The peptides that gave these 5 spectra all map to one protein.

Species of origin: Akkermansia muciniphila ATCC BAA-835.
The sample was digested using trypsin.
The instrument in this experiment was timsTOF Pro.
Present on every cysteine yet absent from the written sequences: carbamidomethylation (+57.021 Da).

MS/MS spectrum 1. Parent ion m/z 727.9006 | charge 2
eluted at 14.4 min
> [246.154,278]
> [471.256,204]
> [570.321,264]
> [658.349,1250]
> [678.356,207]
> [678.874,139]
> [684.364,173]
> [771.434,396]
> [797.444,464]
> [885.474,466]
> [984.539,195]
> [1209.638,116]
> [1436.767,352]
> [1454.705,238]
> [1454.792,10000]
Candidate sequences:
1. VKDQVNLPSIDAR - 99%
Matched peaks:
246.154	y(2)
658.349	y(6)
771.434	y(7)
885.474	y(8)
984.539	y(9)
678.356	y(12)^2
471.256	b(4)
570.321	b(5)
684.364	b(6)
797.444	b(7)
1209.638	b(11)
1454.792	precursor

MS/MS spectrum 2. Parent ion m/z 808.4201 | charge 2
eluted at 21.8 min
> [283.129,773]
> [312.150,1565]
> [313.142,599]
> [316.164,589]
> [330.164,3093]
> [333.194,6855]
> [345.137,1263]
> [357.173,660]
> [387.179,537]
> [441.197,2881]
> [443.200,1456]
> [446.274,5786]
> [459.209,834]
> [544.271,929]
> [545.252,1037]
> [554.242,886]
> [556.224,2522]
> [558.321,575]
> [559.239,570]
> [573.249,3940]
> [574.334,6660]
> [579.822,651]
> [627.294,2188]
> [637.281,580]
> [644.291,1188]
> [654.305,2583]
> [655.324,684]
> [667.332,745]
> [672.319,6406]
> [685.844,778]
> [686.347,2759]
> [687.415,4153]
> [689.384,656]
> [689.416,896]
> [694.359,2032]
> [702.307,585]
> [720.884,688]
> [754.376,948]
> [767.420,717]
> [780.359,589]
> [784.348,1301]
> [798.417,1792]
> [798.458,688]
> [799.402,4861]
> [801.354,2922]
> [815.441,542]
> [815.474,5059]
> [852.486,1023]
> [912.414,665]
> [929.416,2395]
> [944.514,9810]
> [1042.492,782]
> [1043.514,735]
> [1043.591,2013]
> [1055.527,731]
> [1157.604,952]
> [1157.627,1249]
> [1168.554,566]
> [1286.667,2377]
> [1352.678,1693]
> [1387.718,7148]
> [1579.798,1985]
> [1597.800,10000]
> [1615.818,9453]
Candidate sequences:
1. DLTENVEQLQIWK - 99%
Matched peaks:
333.194	y(2)
446.274	y(3)
574.334	y(4)
687.415	y(5)
815.474	y(6)
944.514	y(7)
1043.591	y(8)
1157.627	y(9)
1286.667	y(10)
1387.718	y(11)
694.359	y(11)^2
330.164	b(3)
459.209	b(4)
573.249	b(5)
672.319	b(6)
801.354	b(7)
929.416	b(8)
1042.492	b(9)
316.164	y(2)-NH3
798.458	y(6)-NH3
685.844	y(11)-NH3^2
312.150	b(3)-H2O
441.197	b(4)-H2O
556.224	b(5)-NH3
654.305	b(6)-H2O
545.252	a(5)
799.402	precursor-H2O^2
1615.818	precursor
345.137	int. TEN
357.173	int. VEQ

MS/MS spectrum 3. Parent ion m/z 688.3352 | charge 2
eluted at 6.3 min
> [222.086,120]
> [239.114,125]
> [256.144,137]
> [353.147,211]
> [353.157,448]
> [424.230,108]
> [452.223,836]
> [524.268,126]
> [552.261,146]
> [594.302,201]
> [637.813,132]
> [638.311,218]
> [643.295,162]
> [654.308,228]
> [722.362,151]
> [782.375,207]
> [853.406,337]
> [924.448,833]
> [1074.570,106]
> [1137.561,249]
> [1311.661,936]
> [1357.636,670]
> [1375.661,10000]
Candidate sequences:
1. THNVAAQTTTM[Oxidation]GK - 99%
Matched peaks:
654.308	y(6)
782.375	y(7)
853.406	y(8)
1137.561	y(11)
637.813	y(12)^2
239.114	b(2)
353.157	b(3)
452.223	b(4)
594.302	b(6)
722.362	b(7)
924.448	b(9)
424.230	a(4)
1375.661	precursor

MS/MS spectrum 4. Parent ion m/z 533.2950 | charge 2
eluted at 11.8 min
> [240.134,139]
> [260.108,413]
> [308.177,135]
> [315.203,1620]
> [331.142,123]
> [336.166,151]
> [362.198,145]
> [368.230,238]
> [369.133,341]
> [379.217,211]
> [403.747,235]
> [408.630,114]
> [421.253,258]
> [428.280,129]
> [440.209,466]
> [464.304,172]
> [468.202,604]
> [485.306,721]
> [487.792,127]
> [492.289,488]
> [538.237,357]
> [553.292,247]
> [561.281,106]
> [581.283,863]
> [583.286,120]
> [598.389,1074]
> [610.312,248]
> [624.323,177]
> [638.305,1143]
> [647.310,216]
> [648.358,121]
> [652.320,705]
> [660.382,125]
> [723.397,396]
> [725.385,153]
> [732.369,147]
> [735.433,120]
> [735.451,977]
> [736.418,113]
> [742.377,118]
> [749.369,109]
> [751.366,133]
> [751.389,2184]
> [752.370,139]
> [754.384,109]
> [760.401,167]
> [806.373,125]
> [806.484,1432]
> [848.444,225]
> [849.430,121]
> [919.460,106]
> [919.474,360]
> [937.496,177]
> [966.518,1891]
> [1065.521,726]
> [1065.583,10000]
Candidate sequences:
1. VCAHLGIPAK - 99%
Matched peaks:
315.203	y(3)
428.280	y(4)
485.306	y(5)
598.389	y(6)
735.451	y(7)
368.230	y(7)^2
806.484	y(8)
403.747	y(8)^2
966.518	y(9)
260.108	b(2)
331.142	b(3)
468.202	b(4)
581.283	b(5)
638.305	b(6)
751.389	b(7)
848.444	b(8)
919.474	b(9)
440.209	a(4)
553.292	a(5)
610.312	a(6)
723.397	a(7)
1065.583	precursor
369.133	int. CAH
421.253	int. HLGI

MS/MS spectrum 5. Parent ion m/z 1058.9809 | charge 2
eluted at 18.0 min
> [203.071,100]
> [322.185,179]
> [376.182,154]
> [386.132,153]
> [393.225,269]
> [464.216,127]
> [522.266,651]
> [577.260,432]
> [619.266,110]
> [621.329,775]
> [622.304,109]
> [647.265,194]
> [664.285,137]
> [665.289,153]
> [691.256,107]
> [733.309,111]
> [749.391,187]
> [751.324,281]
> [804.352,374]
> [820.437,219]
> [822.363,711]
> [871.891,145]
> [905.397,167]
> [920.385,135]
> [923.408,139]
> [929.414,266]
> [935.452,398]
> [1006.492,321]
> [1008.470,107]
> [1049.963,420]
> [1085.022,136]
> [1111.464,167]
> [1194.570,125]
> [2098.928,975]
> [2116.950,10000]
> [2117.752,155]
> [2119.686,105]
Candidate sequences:
1. IFDSNSSATGMADAQVEAFR - 99%
Matched peaks:
322.185	y(2)
393.225	y(3)
522.266	y(4)
621.329	y(5)
749.391	y(6)
820.437	y(7)
935.452	y(8)
1006.492	y(9)
1194.570	y(11)
376.182	b(3)
577.260	b(5)
664.285	b(6)
751.324	b(7)
822.363	b(8)
923.408	b(9)
1111.464	b(11)
920.385	y(18)-NH3^2
647.265	b(6)-NH3
733.309	b(7)-H2O
804.352	b(8)-H2O
905.397	b(9)-H2O
1049.963	precursor-H2O^2
2116.950	precursor

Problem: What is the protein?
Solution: Adenylosuccinate lyase (Amuc_1941, B2UNN8).

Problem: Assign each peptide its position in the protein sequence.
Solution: VKDQVNLPSIDAR (59-71), DLTENVEQLQIWK (103-115), THNVAAQTTTMGK (147-159), VCAHLGIPAK (215-224), IFDSNSSATGMADAQVEAFR (433-452).

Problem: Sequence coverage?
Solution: Coverage = 69/474 residues = 15%.